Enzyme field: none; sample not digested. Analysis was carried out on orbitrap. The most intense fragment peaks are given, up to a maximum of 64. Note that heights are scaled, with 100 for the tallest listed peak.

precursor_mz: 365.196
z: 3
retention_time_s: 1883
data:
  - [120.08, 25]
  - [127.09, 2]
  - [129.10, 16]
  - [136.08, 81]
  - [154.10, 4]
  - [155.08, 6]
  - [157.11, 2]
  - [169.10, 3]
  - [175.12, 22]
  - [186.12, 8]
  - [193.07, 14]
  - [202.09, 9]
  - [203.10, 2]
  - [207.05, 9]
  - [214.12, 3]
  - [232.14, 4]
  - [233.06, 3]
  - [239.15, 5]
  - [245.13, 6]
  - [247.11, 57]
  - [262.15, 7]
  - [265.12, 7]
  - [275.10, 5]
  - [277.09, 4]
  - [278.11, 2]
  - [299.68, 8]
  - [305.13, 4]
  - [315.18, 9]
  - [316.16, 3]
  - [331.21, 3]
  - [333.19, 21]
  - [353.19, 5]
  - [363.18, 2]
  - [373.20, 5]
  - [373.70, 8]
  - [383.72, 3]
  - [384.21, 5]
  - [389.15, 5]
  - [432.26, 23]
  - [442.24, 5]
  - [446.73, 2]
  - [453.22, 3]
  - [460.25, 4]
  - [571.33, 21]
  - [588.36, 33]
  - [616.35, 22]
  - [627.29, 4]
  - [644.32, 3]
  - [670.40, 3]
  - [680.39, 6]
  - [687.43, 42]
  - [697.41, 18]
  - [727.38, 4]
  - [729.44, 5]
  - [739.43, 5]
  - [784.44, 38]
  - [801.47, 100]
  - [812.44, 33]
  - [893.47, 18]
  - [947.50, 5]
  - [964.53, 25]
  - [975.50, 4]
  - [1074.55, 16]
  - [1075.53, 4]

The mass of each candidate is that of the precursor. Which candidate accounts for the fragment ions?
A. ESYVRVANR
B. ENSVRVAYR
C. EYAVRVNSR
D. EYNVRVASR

Selected: D, EYNVRVASR. Compare the matched b and y ions: 2 for A, 2 for B, 4 for C and 8 for D.

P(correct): 0.99
Marked peaks: 136.08: Imm-Y | 157.11: y1-H2O | 175.12: y1 | 186.12: internal-NV-CO | 214.12: internal-NV | 245.13: y2-NH3 | 262.15: y2 | 265.12: a2 | 275.10: b2-H2O | 278.11: internal-YN | 315.18: y3-H2O | 316.16: y3-NH3 | 333.19: y3 | 389.15: b3-H2O | 432.26: y4 | 571.33: y5-NH3 | 588.36: y5 | 644.32: b5-H2O | 670.40: y6-NH3 | 687.43: y6 | 784.44: y7-NH3 | 801.47: y7 | 947.50: y8-NH3 | 964.53: y8